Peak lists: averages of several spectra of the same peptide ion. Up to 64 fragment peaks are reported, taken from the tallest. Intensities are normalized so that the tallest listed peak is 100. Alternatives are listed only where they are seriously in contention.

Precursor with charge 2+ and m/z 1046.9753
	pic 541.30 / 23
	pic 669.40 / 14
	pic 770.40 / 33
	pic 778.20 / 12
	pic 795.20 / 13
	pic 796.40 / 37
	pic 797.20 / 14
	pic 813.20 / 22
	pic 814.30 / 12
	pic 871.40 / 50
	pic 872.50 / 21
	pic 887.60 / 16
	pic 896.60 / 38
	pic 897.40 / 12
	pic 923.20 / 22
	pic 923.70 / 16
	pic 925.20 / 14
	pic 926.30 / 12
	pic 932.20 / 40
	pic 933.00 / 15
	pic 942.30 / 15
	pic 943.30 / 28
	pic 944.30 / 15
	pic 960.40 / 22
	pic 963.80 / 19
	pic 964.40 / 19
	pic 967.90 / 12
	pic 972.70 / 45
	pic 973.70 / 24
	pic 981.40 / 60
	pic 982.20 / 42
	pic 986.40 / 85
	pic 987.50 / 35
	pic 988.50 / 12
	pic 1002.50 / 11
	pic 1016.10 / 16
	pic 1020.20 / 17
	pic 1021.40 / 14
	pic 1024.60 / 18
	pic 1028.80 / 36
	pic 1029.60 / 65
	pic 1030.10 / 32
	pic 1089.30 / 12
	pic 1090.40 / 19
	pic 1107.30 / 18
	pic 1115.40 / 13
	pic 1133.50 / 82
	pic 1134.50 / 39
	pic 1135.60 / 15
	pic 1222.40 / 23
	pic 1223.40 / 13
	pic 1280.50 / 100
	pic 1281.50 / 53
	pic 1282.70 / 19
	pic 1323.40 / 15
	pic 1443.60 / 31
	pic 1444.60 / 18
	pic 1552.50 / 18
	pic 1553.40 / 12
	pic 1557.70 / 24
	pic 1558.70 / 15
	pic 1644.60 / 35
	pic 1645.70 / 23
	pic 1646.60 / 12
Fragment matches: y11 1280.50, y9 986.40, y10 1133.50, y17^2 or b17^2 981.40, y11 M+1 1281.50, y8 871.40, y16^2 932.20, y10 M+1 1134.50, y15^2 896.60, y9 M+1 987.50, y14 1644.60, y7 770.40, y12 1443.60, b8-NH3 943.30, y13 1557.70, y14 M+1 1645.70, b10 1222.40, y5 541.30, b8 960.40, b7 813.20, y8 M+1 872.50, b9-NH3 1090.40, y12 M+1 1444.60, b13 1552.50, b11 1323.40, b8-NH3 M+1 944.30, y13 M+1 1558.70, b8-H2O 942.30, y6 669.40, b10 M+1 1223.40, b7 M+1 814.30, b13 M+1 1553.40
ID: MVAFSNYFFDTTQGHSQI
Assignment confidence: 0.99
Modifications: none
Monoisotopic mass: 2091.9360 Da
Cleavages seen: 12 of 17
Protein: Tryptophanase (tnaA, P0A853)
Taxon: Escherichia coli
Residues whose order the peaks leave open: M1-V2, G14-I18

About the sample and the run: The origin of the sample is Escherichia coli. Fragmented using CID. The fragment scans are low resolution (about ±0.5 m/z).